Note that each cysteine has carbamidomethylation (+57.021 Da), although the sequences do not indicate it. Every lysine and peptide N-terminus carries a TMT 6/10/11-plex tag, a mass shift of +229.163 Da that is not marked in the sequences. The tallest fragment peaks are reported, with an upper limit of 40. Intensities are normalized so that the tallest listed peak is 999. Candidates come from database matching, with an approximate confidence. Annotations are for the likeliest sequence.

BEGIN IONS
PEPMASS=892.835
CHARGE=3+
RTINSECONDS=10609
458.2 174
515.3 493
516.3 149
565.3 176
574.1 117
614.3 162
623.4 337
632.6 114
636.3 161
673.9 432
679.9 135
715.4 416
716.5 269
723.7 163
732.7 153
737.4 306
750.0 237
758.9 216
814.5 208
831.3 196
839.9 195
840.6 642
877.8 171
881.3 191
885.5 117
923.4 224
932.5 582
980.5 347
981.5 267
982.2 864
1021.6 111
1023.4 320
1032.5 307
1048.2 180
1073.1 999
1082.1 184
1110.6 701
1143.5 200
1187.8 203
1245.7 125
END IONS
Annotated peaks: 458.2 y4, 515.3 y5 +G, 614.3 y6 +V, 715.4 y7 +T, 814.5 y8 +V, 885.5 y9 +A, 632.6 b10 2+, 732.7 b12 2+ +LS, 839.9 b14 2+ +SQ, 932.5 b16 2+ +LA, 1032.5 b18 2+ +VT, 1245.7 b10-H2O, 723.7 b12-H2O 2+, 831.3 b14-H2O 2+, 516.3 y5 13C
Candidate peptides:
1. AVLAHVDVQTLSSQLAVTVGPGER (high, 90%)
Calculated monoisotopic mass: 2675.4809 Da
Backbone bonds with an ion: 9 of 23
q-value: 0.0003
Observed mass: 2675.483 Da
Residues whose order the peaks leave open: A1-T10, L11-S12, S13-Q14, P21-R24

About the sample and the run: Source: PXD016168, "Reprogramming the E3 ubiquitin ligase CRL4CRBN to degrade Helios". The sample is from Homo sapiens. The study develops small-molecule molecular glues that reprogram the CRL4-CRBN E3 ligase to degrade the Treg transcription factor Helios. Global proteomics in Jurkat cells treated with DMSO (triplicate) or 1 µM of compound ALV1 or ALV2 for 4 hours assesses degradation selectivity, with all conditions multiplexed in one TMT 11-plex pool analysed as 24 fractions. Sample conditions: run type: fraction series; strain: Jurkat; material: cells; health: T-cell acute lymphoblastic leukemia cell line; time: 4 hours; tmt channels: vehicle (DMSO) x3, ALV1 1 µM, ALV2 1 µM; fraction: 12. Proteins were digested with trypsin. How were the spectra acquired? On Orbitrap Fusion Lumos, using CID. Fragment masses are of low resolution, good to about 0.5 m/z.